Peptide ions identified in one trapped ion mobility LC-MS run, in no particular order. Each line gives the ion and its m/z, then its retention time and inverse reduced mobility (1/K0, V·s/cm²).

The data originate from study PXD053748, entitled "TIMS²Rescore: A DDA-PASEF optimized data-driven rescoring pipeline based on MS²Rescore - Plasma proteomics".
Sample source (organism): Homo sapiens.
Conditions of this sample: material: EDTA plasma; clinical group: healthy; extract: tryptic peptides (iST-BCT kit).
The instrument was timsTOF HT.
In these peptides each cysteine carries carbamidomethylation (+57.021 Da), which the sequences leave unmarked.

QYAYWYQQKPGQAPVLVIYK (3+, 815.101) RT 28.4 min; 1/K0 = 0.972
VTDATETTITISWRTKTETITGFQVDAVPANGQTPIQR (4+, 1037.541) RT 29.4 min; 1/K0 = 1.020
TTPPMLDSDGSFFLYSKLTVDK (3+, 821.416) RT 31.6 min; 1/K0 = 1.053
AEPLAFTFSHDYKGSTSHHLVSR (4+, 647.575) RT 20.9 min; 1/K0 = 0.909
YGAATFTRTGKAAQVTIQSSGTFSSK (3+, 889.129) RT 20.7 min; 1/K0 = 1.018
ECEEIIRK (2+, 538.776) RT 11.6 min; 1/K0 = 0.851
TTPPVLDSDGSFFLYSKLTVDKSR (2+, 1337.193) RT 30.4 min; 1/K0 = 1.256
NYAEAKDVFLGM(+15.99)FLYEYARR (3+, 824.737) RT 31.1 min; 1/K0 = 1.053
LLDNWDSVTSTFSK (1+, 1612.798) RT 29.9 min; 1/K0 = 1.064
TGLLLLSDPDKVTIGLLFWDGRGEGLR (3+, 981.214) RT 33.0 min; 1/K0 = 1.215
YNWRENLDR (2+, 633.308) RT 17.5 min; 1/K0 = 0.934
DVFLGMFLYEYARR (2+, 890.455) RT 32.7 min; 1/K0 = 1.176
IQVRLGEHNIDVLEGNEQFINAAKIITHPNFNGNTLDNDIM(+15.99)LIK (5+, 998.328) RT 31.7 min; 1/K0 = 1.125
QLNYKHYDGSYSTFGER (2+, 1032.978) RT 18.0 min; 1/K0 = 1.158
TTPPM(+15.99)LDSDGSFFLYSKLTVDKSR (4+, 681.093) RT 29.0 min; 1/K0 = 0.938
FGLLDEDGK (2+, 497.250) RT 23.8 min; 1/K0 = 0.849
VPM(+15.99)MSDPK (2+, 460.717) RT 13.0 min; 1/K0 = 0.779
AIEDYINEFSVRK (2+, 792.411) RT 27.0 min; 1/K0 = 1.055
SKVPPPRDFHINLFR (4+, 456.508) RT 23.5 min; 1/K0 = 0.812
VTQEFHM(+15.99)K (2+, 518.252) RT 8.9 min; 1/K0 = 0.837